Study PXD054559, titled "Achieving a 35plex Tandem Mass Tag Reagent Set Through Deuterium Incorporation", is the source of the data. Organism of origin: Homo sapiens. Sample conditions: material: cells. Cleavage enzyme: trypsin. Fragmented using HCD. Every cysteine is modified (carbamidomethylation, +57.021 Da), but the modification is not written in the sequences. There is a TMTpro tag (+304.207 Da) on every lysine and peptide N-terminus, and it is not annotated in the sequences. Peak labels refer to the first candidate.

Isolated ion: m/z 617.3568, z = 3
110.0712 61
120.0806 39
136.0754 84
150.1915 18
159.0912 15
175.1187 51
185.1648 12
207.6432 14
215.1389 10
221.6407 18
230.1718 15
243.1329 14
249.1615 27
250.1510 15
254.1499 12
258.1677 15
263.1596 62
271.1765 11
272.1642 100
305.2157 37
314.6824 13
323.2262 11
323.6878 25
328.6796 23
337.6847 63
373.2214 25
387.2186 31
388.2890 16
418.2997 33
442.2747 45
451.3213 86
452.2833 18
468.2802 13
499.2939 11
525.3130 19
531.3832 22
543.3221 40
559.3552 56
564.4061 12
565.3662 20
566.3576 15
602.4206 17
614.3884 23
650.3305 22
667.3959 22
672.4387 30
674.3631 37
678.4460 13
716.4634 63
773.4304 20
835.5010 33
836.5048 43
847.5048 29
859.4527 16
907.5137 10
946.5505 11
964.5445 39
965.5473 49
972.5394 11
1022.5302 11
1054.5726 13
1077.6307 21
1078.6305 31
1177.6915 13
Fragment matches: 175.1187 [y1 +R] | 559.3552 [y5] | 672.4387 [y6 +I] | 835.5010 [y7 +Y] | 964.5445 [y8 +E] | 1077.6307 [y9 +I] | 442.2747 [b1 +H] | 221.6407 [b1(2+)] | 543.3221 [b2 +T] | 272.1642 [b2(2+)] | 674.3631 [b3 +M] | 337.6847 [b3(2+)] | 773.4304 [b4 +V] | 387.2186 [b4(2+)] | 271.1765 [y2-17] | 525.3130 [b2-18] | 263.1596 [b2-18(2+)] | 328.6796 [b3-18(2+)] | 215.1389 [internal-TI] | 243.1329 [internal-IE] | 110.0712 [H immonium] | 136.0754 [Y immonium] | 305.2157 [intact tag]
Match: HTMVIEYIGTIIR
Match probability: 0.99
Modifications: only the fixed ones | Formula: C78[13C]7H141N19[15N]2O22S | Theoretical neutral mass: 1849.0456 Da | Precursor error: +1.6 ppm | Matched intensity: 50% | Bond coverage: 9 of 12 | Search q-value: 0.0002 | Neutral mass: 1849.049 Da | Order not fixed by the main ion series: G9-I12